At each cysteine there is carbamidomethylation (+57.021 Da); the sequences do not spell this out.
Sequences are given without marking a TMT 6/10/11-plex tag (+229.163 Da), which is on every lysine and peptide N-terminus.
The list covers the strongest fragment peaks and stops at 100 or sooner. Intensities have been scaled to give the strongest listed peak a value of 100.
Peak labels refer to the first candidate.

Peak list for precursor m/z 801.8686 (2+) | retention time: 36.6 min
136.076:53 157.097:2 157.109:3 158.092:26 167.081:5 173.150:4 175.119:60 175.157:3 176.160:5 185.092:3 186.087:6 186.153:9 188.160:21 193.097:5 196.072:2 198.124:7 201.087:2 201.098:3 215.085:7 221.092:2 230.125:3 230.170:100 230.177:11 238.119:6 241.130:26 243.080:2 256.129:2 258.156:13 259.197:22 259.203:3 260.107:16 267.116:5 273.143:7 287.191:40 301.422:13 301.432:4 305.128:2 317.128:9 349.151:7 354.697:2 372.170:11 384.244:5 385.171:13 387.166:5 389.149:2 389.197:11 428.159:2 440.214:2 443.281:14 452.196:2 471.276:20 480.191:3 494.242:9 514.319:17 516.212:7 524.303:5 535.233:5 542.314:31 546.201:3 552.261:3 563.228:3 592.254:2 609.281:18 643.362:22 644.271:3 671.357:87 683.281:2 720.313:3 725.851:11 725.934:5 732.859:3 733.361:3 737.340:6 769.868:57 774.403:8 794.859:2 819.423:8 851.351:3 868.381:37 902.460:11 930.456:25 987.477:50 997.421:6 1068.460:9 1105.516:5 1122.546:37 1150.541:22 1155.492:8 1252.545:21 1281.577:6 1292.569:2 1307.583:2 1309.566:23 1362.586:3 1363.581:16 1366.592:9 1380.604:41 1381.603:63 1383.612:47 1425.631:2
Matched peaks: y1+ +R 175.119 | b1+ +G 287.191 | b2+ +P 384.244 | b3+ +S 471.276 | b4+ +A 542.314 | b5+ +E 671.357 | b7+ +MQ 930.456 | b8+ +G 987.477 | b9+ +Y 1150.541 | b10+ +M 1281.577 | y1-H2O+ 157.109 | y1-NH3+ 158.092 | y2-CH4SO+ 258.156 | y2-NH3+ 305.128 | y3-CH4SO+ 389.197 | y4-CH4SO+ 552.261 | y5-CH4SO+ 609.281 | y6-CH4SO+ 737.340 | y7-CH4SO+ 868.381 | y8-CH4SO+ 997.421 | y9-CH4SO+ 1068.460 | y10-CH4SO+ 1155.492 | y11-CH4SO+ 1252.545 | b4-H2O+ 524.303 | a1+ 259.197 | a3+ 443.281 | a4+ 514.319 | a5+ 643.362 | a7+ 902.460 | a9+ 1122.546 | precursor-CH4SO++ 769.868 | internal PSA-H2O 238.119 | internal PSA 256.129 | internal MQG 317.128 | internal QGY 349.151 | internal PSAE 385.171 | internal EMQ 389.149 | internal MQGY 480.191 | internal PSAEM 516.212 | internal PSAEMQ 644.271 | immonium Y 136.076 | whole tag 230.170
Assignment: GPSAEMQGYMM[Oxidation]R, probability 0.98
Mods: oxidation on M11 | Monoisotopic mass: 1601.7203 Da | Precursor mass error: +1.5 ppm | Matched intensity: 65% | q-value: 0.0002 | Source protein: Ras/Rap GTPase-activating protein SynGAP (Syngap1, F6SEU4) | Residues: 750-761 | Protein's organism: Mus musculus | Observed mass: 1601.723 Da | Residues whose order the peaks leave open: M6-Q7

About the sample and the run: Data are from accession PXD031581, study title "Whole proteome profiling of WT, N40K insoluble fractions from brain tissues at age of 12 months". Sample source (organism): Mus musculus. Sample details: run type: fraction series; material: hippocampus; time: 12 months of age; extract: RIPA-insoluble fraction (8 M urea, 2% SDS); tmt mix: wild type and N40K transgenic; fraction: 36. Proteolysis was carried out with trypsin. The mass spectrometer used was Q Exactive HF, with HCD as the fragmentation method.